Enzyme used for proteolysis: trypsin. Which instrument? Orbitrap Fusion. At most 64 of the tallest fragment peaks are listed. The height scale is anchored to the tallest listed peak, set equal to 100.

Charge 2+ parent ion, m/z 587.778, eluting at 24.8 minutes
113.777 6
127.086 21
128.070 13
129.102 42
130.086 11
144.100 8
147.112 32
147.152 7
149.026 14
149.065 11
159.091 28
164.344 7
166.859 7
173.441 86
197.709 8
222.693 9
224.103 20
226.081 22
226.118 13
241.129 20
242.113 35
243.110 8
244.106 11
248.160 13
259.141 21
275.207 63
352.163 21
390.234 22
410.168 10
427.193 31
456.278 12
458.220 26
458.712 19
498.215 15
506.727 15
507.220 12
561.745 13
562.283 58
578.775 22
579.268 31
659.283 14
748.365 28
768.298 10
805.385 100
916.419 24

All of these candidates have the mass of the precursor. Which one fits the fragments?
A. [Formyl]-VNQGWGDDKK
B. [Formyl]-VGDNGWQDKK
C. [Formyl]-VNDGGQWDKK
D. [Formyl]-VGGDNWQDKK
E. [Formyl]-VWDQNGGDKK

[Formyl]-VNQGWGDDKK, candidate A. b and y ions matched to peaks: 9 for A, 4 for B, 5 for C, 5 for D and 4 for E.

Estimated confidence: fairly confident
Fragment annotation: 128.070 b1, 129.102 y1-18, 130.086 y1-17, 147.112 y1, 159.091 Imm-W, 224.103 b2-18, 242.113 b2, 243.110 NQ internal, 244.106 GW internal, 275.207 y2, 352.163 b3-18, 390.234 y3, 410.168 b4-17, 427.193 b4, 458.220 y8-18^2, 458.712 y8-17^2, 562.283 y5, 578.775 precursor-18^2, 579.268 precursor-17^2, 748.365 y6, 768.298 b7-17, 805.385 y7, 916.419 y8-17